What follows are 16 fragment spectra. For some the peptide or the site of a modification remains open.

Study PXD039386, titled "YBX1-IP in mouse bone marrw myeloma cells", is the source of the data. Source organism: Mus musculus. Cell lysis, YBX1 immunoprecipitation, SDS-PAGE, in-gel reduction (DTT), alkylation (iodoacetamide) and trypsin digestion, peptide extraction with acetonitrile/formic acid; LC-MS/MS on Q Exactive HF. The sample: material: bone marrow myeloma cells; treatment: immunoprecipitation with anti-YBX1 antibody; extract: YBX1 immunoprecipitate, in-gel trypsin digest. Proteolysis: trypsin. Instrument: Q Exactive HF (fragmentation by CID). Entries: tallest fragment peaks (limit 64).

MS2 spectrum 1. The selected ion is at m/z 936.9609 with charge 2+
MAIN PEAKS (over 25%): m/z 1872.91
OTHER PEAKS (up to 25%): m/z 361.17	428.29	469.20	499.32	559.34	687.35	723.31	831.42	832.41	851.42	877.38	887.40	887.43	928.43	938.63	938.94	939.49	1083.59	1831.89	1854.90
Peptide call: PNAGESPHSPGVEDAPIAK, probability 90%
Peaks accounted for: 428.29 y4, 469.20 b5, 499.32 y5, 723.31 b15++, 831.42 y17++, 877.38 b9, 1083.59 y11, 1872.91 precursor

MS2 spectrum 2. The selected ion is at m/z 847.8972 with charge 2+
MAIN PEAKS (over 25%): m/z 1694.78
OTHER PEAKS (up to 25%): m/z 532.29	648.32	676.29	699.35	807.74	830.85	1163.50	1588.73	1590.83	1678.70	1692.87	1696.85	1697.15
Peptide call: (+57.02)-ARPTTDSFDDYPPR, probability 25%; else ARPTTD(+57.02)SFDDYPPR, probability 5%
The peaks do not settle the modification site.
Peaks accounted for (top candidate): 532.29 y4, 699.35 b6, 1163.50 b10, 1694.78 precursor

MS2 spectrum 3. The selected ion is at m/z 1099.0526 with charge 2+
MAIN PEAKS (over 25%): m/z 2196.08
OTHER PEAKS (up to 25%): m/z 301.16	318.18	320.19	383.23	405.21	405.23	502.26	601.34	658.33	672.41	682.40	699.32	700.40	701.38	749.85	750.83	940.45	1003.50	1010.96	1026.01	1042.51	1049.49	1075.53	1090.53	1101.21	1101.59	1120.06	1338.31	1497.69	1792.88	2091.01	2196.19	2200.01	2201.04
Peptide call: (+57.02)-FLSPVVPNYDNVHPNYHK, probability 40%
Peaks accounted for: 318.18 b2, 405.21 b3, 502.26 b4, 601.34 b5, 658.33 y5, 672.41 a6, 682.40 b6-H2O, 700.40 b6, 940.45 y16++, 1026.01 b17++, 1090.53 precursor-NH3++, 1497.69 y12, 1792.88 y15

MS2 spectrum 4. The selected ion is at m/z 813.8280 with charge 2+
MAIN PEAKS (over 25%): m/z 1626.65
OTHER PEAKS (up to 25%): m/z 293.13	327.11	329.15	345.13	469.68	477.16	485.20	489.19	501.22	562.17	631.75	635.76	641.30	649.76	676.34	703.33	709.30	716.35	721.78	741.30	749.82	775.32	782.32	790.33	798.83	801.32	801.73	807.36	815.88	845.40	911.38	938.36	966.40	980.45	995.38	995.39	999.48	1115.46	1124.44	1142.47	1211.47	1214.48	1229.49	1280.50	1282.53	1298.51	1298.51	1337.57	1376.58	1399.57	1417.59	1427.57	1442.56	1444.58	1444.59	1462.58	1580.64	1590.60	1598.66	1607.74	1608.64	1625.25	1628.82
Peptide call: RPSC(+57.02)C(+57.02)GGYGFSS(-18.01)FY, probability 75%; else RPSC(+57.02)C(+57.02)GGYGFS(-18.01)SFY, probability 15%
The peaks do not settle the modification site.
Peaks accounted for (top candidate): 329.15 y2, 469.68 b8++, 485.20 y4, 489.19 b9-H2O++, 501.22 b4, 562.17 internal PSC(+57.02)C(+57.02)G, 649.76 b12++, 938.36 b8, 966.40 y9, 995.38 b9, 1124.44 b10-H2O, 1142.47 b10, 1211.47 b11-H2O, 1229.49 b11, 1280.50 b12-H2O, 1298.51 b12, 1427.57 b13-H2O, 1626.65 precursor

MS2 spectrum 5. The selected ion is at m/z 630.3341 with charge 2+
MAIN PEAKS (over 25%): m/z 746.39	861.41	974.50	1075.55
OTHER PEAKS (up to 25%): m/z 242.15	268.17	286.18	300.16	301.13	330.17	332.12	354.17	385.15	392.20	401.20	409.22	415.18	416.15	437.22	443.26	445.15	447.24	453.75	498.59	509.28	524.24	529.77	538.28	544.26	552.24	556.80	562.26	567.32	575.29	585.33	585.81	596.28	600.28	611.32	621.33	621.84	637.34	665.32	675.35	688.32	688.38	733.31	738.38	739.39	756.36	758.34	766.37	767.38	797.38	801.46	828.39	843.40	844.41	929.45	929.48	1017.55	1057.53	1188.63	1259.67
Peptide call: ALTLDALDHYK, probability 99%
Peaks accounted for: 268.17 b3-H2O, 286.18 b3, 301.13 internal HY, 330.17 internal TLD, 401.20 internal TLDA, 415.18 internal DALD, 447.24 y3, 538.28 y9++, 544.26 y4-H2O, 562.26 y4, 567.32 b6-H2O, 585.33 b6, 585.81 y10-H2O++, 621.33 precursor-H2O++, 675.35 y5, 746.39 y6, 843.40 y7-H2O, 861.41 y7, 974.50 y8, 1057.53 y9-H2O, 1075.55 y9, 1188.63 y10, 1259.67 precursor

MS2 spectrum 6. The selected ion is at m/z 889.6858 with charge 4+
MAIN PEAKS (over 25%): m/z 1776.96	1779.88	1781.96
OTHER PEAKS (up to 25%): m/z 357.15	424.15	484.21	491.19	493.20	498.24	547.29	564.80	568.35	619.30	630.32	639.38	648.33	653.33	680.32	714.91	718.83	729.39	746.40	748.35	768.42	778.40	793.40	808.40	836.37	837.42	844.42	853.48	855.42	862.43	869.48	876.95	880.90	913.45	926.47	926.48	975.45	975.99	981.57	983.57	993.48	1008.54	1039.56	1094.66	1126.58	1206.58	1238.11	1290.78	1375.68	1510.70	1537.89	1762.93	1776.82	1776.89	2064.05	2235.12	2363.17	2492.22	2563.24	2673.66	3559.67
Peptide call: TERPVNSAALSPNYDHVVLGGGQEAMDVTTTST(-18.01)R, probability 10%; else TERPVNSAALSPNYDHVVLGGGQEAMDVTT(-18.01)TSTR, probability 10%; else TERPVNSAALSPNYDHVVLGGGQEAMDVTTT(-18.01)STR, probability 10%; else TERPVNSAALSPNYDHVVLGGGQEAMDVTTTS(-18.01)TR, probability 5%
The peaks do not settle the modification site.
Peaks accounted for (top candidate): 547.29 y5, 630.32 y6-H2O, 648.33 y6, 680.32 b6-NH3, 729.39 y7-H2O, 808.40 b15++, 837.42 b8-H2O, 844.42 y8-H2O, 855.42 b8, 862.43 y8, 926.47 b9, 975.45 y9-H2O, 975.99 b18++, 993.48 y9, 1039.56 b10, 1126.58 b11, 1206.58 y23-H2O++, 1238.11 b24-NH3++, 2064.05 b19, 2235.12 b22, 2363.17 b23, 2492.22 b24, 2563.24 b25

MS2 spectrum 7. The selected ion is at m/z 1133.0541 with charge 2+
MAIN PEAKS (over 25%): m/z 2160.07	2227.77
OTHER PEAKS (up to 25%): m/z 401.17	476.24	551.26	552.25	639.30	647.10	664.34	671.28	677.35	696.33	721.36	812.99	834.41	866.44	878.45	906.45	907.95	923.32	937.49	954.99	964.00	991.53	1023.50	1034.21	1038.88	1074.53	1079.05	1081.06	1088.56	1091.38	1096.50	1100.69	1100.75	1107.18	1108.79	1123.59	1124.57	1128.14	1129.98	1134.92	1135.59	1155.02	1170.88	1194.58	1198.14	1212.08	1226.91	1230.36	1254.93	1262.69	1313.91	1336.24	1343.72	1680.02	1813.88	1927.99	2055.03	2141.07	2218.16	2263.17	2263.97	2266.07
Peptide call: (+57.02)-ESSLMLLDQGLDPLGYEIQS, probability 35%
Peaks accounted for: 476.24 y4, 639.30 y5, 696.33 y6, 906.45 y8, 1074.53 b9, 2160.07 b19

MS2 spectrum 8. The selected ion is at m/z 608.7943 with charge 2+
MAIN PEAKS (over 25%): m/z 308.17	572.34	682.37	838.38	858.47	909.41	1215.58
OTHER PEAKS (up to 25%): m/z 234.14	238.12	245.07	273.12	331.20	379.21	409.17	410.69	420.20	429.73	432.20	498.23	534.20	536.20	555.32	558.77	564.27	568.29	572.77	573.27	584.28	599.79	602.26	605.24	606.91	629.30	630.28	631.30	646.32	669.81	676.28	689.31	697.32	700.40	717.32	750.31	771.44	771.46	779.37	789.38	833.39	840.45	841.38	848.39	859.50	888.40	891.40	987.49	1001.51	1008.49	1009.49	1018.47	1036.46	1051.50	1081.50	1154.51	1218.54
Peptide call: AHVAPC(+71.04)FDASK, probability 70%
Peaks accounted for: 234.14 y2, 308.17 b3, 379.21 b4, 410.69 y7-H2O++, 420.20 y4, 534.20 internal PC(+71.04)FD, 564.27 y10-H2O++, 573.27 y10++, 599.79 precursor-H2O++, 605.24 internal PC(+71.04)FDA, 779.37 b7-H2O, 838.38 y7, 891.40 y8-H2O, 909.41 y8, 1008.49 y9, 1009.49 y9 isotope

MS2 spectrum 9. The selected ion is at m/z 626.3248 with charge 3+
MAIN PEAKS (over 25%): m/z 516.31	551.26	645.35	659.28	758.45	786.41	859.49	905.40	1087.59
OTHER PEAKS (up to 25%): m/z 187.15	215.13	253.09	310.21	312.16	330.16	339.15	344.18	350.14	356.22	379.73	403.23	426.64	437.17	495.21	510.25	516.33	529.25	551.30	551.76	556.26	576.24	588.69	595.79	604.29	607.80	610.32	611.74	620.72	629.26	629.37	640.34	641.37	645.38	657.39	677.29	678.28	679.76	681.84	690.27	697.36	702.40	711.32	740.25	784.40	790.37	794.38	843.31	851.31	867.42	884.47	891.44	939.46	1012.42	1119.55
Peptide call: PHDPETIDLTLELLDR, probability 99%
Peaks accounted for: 339.15 b6++, 344.18 internal ETI, 356.22 internal LEL, 379.73 y6++, 403.23 y3, 516.31 y4, 551.26 b10-H2O++, 556.26 internal PETID, 576.24 b5, 607.80 b11-H2O++, 645.35 y5, 659.28 b6-H2O, 677.29 b6, 758.45 y6, 790.37 b7, 859.49 y7, 905.40 b8, 1087.59 y9

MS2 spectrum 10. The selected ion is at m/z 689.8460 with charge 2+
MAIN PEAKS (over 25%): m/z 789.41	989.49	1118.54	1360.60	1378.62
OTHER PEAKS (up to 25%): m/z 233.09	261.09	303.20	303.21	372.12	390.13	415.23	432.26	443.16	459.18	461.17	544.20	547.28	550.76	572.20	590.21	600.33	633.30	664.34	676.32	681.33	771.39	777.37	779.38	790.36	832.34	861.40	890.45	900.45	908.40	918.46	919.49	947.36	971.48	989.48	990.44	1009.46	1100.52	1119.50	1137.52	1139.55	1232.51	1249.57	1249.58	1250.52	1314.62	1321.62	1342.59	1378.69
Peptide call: LKQTEN(+0.98)AFSPSR, probability 75%
Peaks accounted for: 550.76 b10-NH3++, 600.33 b5, 633.30 y11++, 664.34 y6, 681.33 precursor-NH3++, 779.38 y7, 908.40 y8, 1009.46 y9, 1100.52 b10-NH3, 1119.50 y10-H2O, 1137.52 y10

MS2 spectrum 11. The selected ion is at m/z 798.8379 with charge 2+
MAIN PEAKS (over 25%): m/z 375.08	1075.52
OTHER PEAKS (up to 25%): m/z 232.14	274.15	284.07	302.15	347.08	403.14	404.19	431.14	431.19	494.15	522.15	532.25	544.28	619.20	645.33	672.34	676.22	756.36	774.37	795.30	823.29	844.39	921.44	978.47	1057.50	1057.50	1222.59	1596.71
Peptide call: C(+39.99)AC(+57.02)FPGFELQGDGR, probability 75%
Peaks accounted for: 232.14 y2, 302.15 internal FPG, 347.08 a3, 375.08 b3, 404.19 y4, 431.19 internal PGFE, 494.15 a4, 522.15 b4, 532.25 y5, 544.28 internal PGFEL, 619.20 b5, 645.33 y6, 672.34 internal PGFELQ, 676.22 b6, 756.36 y7-H2O, 774.37 y7, 795.30 a7, 823.29 b7, 921.44 y8, 978.47 y9, 1057.50 y10-H2O, 1075.52 y10, 1222.59 y11

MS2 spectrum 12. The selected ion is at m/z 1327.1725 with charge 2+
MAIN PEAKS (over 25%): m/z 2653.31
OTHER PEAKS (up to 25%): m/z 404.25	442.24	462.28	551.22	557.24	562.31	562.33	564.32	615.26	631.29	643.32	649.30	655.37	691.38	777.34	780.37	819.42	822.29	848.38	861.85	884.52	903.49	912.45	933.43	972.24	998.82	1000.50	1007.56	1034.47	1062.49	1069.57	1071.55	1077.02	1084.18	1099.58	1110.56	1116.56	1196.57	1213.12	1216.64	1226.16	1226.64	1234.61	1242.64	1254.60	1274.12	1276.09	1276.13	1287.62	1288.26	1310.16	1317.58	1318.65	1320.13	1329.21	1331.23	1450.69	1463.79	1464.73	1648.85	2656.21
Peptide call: (+57.02)-NGFSSVQATQLQTTQSVEGATGSAVK, probability 35%
Peaks accounted for: 404.25 y4, 562.31 y6, 631.29 b6-H2O, 649.30 b6, 777.34 b7, 819.42 y9, 848.38 b8, 1116.56 y12-NH3, 1213.12 y24++, 1216.64 y13-H2O, 1234.61 y13, 1318.65 b12

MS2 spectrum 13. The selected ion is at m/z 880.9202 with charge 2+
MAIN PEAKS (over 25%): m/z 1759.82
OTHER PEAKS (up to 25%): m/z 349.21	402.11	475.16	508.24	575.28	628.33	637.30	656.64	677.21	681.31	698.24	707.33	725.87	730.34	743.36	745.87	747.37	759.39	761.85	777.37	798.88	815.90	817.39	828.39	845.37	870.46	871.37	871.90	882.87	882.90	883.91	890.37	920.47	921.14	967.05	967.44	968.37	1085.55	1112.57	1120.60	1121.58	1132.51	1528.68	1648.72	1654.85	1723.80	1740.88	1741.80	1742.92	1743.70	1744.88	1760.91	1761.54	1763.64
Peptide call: KTSASSASASNSSRSSSR at M+3, probability 50%; else KTSASSASASN(+0.98)SSRSSSR at M+2, probability 10%
The extra dalton could be deamidation or an isotope peak.
Peaks accounted for (top candidate): 575.28 y5-NH3, 967.44 y9, 1528.68 y16

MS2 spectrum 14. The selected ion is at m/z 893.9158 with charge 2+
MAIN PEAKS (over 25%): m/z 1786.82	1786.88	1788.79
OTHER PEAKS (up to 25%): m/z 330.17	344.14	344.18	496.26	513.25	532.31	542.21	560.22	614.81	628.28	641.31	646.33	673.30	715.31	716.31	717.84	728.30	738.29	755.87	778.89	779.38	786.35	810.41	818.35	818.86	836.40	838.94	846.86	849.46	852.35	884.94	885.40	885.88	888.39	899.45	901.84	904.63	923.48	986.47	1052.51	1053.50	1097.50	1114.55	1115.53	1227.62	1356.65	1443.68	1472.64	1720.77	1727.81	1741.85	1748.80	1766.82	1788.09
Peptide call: DDISEIQSLASDH(+57.02)SGR, probability 35%
Peaks accounted for: 344.14 b3, 513.25 y4, 542.21 b5-H2O, 560.22 b5, 628.28 y5, 673.30 b6, 715.31 y6, 778.89 y14++, 779.38 y14++ isotope, 786.35 y7, 836.40 y15++, 885.40 precursor-NH3++, 888.39 b8, 986.47 y9, 1097.50 y10-NH3, 1356.65 y12, 1443.68 y13, 1786.82 precursor

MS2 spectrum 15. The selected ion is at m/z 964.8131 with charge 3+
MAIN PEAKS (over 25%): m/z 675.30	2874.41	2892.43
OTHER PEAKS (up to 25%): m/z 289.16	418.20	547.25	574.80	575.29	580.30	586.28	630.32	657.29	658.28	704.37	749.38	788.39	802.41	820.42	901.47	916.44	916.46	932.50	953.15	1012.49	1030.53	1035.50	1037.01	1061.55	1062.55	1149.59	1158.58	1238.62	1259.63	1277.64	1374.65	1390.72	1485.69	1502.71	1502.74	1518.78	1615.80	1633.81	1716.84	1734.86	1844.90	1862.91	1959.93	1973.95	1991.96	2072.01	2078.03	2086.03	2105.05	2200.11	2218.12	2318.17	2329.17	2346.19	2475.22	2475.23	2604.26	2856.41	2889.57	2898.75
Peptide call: (+57.02)-LTKDFSALESQLQDTQELLQEENR, probability 35%; else LTK(+57.02)DFSALESQLQDTQELLQEENR, probability 25%; else LTKD(+57.02)FSALESQLQDTQELLQEENR, probability 10%
The peaks do not settle the modification site.
Peaks accounted for (top candidate): 289.16 y2, 418.20 y3, 547.25 y4, 575.29 b10++, 630.32 y10++, 657.29 y5-H2O, 658.28 y5-NH3, 675.30 y5, 749.38 b6, 788.39 y6, 802.41 b7-H2O, 820.42 b7, 901.47 y7, 1012.49 y8-H2O, 1030.53 y8, 1037.01 y17++, 1062.55 b9, 1149.59 b10, 1158.58 y9, 1259.63 y10, 1277.64 b11, 1374.65 y11, 1390.72 b12, 1485.69 y12-NH3, 1502.71 y12, 1518.78 b13, 1615.80 y13, 1633.81 b14, 1716.84 b15-H2O, 1734.86 b15, 1844.90 b16-H2O, 1862.91 b16, 1959.93 y16, 1973.95 b17-H2O, 1991.96 b17, 2105.05 b18, 2200.11 b19-H2O, 2218.12 b19, 2329.17 b20-NH3, 2346.19 b20, 2475.22 b21, 2604.26 b22, 2892.43 precursor

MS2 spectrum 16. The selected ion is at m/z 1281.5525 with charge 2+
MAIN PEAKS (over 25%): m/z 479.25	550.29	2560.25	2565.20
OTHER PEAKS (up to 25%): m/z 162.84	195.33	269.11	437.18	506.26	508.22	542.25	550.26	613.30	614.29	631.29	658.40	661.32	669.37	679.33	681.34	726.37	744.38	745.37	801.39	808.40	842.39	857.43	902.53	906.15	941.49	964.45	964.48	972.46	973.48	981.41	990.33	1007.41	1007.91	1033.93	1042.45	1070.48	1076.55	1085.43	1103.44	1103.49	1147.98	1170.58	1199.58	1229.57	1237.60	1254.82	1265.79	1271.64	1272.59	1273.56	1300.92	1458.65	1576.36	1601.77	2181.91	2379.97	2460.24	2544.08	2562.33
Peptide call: VLDDSDDDDLSSDAGSLYEAPLSY, probability 90%
Peaks accounted for: 269.11 y2, 479.25 y4, 550.29 y5, 661.32 y6-H2O, 679.33 y6, 842.39 y7, 1085.43 b10-H2O, 1103.44 b10, 1170.58 y11